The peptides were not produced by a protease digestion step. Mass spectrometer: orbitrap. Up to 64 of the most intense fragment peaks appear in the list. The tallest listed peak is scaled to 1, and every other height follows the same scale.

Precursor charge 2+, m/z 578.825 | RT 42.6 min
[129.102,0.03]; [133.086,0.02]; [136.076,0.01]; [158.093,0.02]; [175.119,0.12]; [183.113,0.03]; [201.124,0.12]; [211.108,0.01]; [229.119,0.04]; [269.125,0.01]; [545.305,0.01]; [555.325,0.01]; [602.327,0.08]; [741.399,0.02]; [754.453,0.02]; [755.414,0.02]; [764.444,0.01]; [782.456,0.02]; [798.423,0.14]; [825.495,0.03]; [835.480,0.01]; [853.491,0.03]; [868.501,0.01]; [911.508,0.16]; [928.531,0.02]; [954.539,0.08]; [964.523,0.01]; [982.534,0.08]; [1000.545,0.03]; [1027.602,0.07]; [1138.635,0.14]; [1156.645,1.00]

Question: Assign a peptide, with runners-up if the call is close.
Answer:
1. EVLGRGGLAER (high, 99%)

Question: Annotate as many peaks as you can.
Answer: 175.119: y1+ +R; 545.305: y5+; 602.327: y6+ +G; 928.531: y9+ +LGR; 1027.602: y10+ +V; 229.119: b2+ +EV; 555.325: b5+ +LGR; 782.456: b8+ +GGL; 853.491: b9+ +A; 982.534: b10+ +E; 158.093: y1-NH3+; 741.399: y7-NH3+; 798.423: y8-NH3+; 911.508: y9-NH3+; 211.108: b2-H2O+; 764.444: b8-H2O+; 835.480: b9-H2O+; 964.523: b10-H2O+; 201.124: a2+; 754.453: a8+; 825.495: a9+; 954.539: a10+; 1156.645: precursor+

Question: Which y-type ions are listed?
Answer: y1, y5, y6, y9 and y10.

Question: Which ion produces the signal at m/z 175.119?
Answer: Peak m/z 175.119 -> y1+: the last residue (R), charge 1+.